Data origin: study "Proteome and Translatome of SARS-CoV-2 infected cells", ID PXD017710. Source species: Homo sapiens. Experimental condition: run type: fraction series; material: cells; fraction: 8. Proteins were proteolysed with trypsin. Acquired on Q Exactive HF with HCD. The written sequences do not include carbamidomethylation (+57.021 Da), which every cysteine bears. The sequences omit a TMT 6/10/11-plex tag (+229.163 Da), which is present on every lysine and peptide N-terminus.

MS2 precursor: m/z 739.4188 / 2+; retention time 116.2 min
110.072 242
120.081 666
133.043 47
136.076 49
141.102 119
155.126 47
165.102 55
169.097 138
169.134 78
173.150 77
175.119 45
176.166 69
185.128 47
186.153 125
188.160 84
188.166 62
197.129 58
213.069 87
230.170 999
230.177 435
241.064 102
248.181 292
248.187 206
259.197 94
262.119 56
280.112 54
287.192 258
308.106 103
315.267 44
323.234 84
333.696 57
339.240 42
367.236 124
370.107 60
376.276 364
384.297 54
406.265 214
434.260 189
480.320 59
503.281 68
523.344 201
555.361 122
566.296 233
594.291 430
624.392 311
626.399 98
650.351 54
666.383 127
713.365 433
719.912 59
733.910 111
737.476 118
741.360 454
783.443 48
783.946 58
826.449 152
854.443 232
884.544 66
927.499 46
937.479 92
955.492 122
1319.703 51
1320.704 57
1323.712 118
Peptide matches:
* GFCFITFK	99%
Modifications: only the fixed ones | Elemental formula: C66[13C]8H110N12[15N]2O15S | Monoisotopic mass: 1476.8205 Da | Explained intensity: 60% | From protein: Heterogeneous nuclear ribonucleoprotein D0 (HNRNPD, Q14103) | Position in protein: 224-231 | Organism: Homo sapiens | Precursor neutral mass: 1476.823 Da | Stretches of unproven order: none
Interpreted peaks: immonium F 120.081, immonium C(cam) 133.043, intact tag 230.170, a(1) 259.197, int(FC-CO) 280.112, b(1) 287.192, int(FC) 308.106, y(1) 376.276, a(2) 406.265, b(2) 434.260, y(2) 523.344, a(3) 566.296, b(3) 594.291, y(3) 624.392, a(4) 713.365, y(4) 737.476, b(4) 741.360, a(5) 826.449, b(5) 854.443, y(5) 884.544, a(6) 927.499, b(6)-H2O 937.479, b(6) 955.492